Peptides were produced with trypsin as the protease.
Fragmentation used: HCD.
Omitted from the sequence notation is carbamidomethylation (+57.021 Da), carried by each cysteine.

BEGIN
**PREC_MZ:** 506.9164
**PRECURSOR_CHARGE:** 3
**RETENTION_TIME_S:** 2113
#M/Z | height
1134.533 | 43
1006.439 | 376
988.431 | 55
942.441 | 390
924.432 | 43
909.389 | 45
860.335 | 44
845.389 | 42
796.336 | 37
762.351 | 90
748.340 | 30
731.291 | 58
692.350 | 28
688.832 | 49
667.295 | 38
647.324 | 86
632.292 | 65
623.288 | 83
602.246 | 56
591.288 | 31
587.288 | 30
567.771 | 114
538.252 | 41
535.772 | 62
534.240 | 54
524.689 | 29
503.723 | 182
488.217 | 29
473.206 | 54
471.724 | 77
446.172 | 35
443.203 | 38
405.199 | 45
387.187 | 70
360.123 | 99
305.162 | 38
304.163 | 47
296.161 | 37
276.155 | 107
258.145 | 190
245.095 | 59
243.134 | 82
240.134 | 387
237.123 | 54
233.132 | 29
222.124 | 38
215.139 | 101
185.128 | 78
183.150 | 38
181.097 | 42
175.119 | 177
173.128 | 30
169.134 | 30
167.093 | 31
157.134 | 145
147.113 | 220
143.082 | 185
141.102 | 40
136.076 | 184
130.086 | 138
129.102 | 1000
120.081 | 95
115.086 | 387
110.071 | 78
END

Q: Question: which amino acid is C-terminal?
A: The residue is lysine (K).

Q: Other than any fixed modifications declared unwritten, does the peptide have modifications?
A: Yes. Modification entry: oxidation on M7.

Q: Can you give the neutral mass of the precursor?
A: Take the m/z, subtract 1.00728, multiply what remains by 3, and you get 1517.727 Da.

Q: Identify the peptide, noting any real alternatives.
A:
1) AALEKPM[Oxidation]DLEEEK, probability 99%

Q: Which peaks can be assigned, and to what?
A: 115.086 -> a2 | 129.102 -> y1-H2O | 130.086 -> y1-NH3 | 143.082 -> b2 | 147.113 -> y1 | 258.145 -> y2-H2O | 276.155 -> y2 | 360.123 -> internal-PM[Oxidation]D | 387.187 -> y3-H2O | 405.199 -> y3 | 471.724 -> y8-CH4SO++ | 473.206 -> internal-PM[Oxidation]DL | 488.217 -> internal-KPM[Oxidation]D | 503.723 -> y8++ | 534.240 -> y4 | 535.772 -> y9-CH4SO++ | 567.771 -> y9++ | 602.246 -> internal-PM[Oxidation]DLE | 623.288 -> y10-H2O++ | 632.292 -> y10++ | 647.324 -> y5 | 688.832 -> y11++ | 731.291 -> internal-PM[Oxidation]DLEE | 762.351 -> y6 | 845.389 -> y7-CH4SO | 909.389 -> y7 | 942.441 -> y8-CH4SO | 988.431 -> y8-H2O | 1006.439 -> y8 | 1134.533 -> y9

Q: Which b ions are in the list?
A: b2.

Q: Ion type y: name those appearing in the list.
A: y1, y2, y3, y4, y5, y6, y7, y8, y9, y10 and y11.

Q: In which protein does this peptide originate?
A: Calmegin (CLGN, O14967), residues 528 to 540.